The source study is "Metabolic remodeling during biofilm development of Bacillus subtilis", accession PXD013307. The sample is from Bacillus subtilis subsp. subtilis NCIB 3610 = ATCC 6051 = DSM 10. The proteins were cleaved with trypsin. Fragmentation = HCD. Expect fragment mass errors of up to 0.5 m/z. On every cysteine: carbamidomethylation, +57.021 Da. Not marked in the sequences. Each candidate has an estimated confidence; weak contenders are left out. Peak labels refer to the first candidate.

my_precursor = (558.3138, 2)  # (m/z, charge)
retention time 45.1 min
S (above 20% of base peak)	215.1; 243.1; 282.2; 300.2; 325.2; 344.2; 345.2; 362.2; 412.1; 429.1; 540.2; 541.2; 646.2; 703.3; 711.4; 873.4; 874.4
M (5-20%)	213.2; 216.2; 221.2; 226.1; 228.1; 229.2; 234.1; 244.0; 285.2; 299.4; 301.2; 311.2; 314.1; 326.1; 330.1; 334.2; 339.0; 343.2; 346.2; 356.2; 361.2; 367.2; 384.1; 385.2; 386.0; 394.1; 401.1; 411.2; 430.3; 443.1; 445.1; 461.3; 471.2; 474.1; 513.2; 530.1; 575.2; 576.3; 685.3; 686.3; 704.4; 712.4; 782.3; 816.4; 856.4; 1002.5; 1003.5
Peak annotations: {"a2": 215.1, "b2": 243.1, "b3-18": 282.2, "b3": 300.2, "y2": 361.2, "a4": 385.2, "y3": 474.1, "a6": 513.2, "y4": 575.2, "y4 isotope": 576.3, "y5": 646.2, "y6-18": 685.3, "y6-17": 686.3, "y6": 703.3, "y6 isotope": 704.4, "y7": 816.4, "y8-17": 856.4, "y8": 873.4, "y8 isotope": 874.4, "y9": 1002.5, "y9 isotope": 1003.5}
Top candidate: LEGLGATIWR
Certainty: secure, 99%
PTMs: none
Elemental formula: C51H82N14O14
Monoisotopic mass: 1114.6135 Da
Matched intensity: 46%
Backbone bonds with an ion: 8 of 9
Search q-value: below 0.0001
From protein: UDP-N-acetylglucosamine 1-carboxyvinyltransferase 2 (murAB, P19670)
Position in protein: 406-415
Order taken from the database: W9-R10